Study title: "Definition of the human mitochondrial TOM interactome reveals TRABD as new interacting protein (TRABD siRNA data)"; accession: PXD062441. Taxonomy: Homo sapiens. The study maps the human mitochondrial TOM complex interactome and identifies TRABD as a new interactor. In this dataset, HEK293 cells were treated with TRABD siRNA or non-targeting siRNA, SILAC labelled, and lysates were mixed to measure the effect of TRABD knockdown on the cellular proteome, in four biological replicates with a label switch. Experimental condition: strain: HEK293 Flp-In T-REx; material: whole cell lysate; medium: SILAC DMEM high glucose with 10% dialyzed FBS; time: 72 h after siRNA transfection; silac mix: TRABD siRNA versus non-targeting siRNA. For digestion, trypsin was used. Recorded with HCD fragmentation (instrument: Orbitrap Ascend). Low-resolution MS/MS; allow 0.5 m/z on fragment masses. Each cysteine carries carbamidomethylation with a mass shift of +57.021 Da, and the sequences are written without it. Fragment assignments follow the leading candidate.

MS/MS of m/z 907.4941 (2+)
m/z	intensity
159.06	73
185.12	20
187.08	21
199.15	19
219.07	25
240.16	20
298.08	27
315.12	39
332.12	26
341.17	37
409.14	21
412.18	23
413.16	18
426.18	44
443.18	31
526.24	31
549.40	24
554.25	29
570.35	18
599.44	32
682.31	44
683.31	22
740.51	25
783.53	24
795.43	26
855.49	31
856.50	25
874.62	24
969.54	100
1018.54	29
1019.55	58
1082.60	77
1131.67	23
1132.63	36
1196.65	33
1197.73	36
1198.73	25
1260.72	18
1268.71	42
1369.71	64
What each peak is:
185.12 → y1
426.18 → y3
570.35 → y5
783.53 → y7
969.54 → y9
1082.60 → y10
1268.71 → y11
1369.71 → y12
219.07 → b2
332.12 → b3
159.06 → immonium W
Top candidate: FALITWIGENVSGLQR(+10.01)
Estimated probability: 0.99
PTMs: a heavy SILAC label on R16
Formula: C77[13C]6H130N18[15N]4O23
Calculated monoisotopic mass: 1812.9762 Da
Explained intensity: 38%
Source protein: Coactosin-like protein (COTL1, Q14019)
Species: Homo sapiens